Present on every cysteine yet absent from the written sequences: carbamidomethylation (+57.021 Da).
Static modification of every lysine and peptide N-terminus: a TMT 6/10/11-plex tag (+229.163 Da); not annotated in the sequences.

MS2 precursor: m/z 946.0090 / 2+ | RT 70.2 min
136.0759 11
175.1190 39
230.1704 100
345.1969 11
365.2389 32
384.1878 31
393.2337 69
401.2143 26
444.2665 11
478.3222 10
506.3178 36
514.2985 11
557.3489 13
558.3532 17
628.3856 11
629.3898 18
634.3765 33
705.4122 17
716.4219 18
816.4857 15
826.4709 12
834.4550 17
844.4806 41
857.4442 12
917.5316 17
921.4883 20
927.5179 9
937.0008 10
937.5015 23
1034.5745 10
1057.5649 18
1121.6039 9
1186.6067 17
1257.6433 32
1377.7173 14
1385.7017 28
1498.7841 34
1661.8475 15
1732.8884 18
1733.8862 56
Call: YLQAESISQQLPER
Posterior probability: 0.99
Calculated monoisotopic mass: 1890.0050 Da | Precursor mass error: -0.8 ppm | Backbone bonds with an ion: 11 of 13
Assigned peaks:
y1	175.1190
y3	401.2143
y4	514.2985
y7	857.4442
y9	1057.5649
y10	1186.6067
y11	1257.6433
y12	1385.7017
y13	1498.7841
b1	393.2337
b2	506.3178
b3	634.3765
b4	705.4122
b5	834.4550
b6	921.4883
b7	1034.5745
b8	1121.6039
b10	1377.7173
y3-NH3	384.1878
a1	365.2389
a2	478.3222
p-H2O 2+	937.0008
p-NH3 2+	937.5015
immonium Y	136.0759
intact tag	230.1704

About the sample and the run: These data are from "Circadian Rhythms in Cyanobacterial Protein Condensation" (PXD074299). Species of origin: Synechococcus elongatus PCC 7942 = FACHB-805. Recorded for this sample: strain: PCC 7942; time: dawn; extract: insoluble pellet fraction. The proteins underwent trypsin digestion. Spectra from Orbitrap Fusion Lumos, fragmentation method HCD.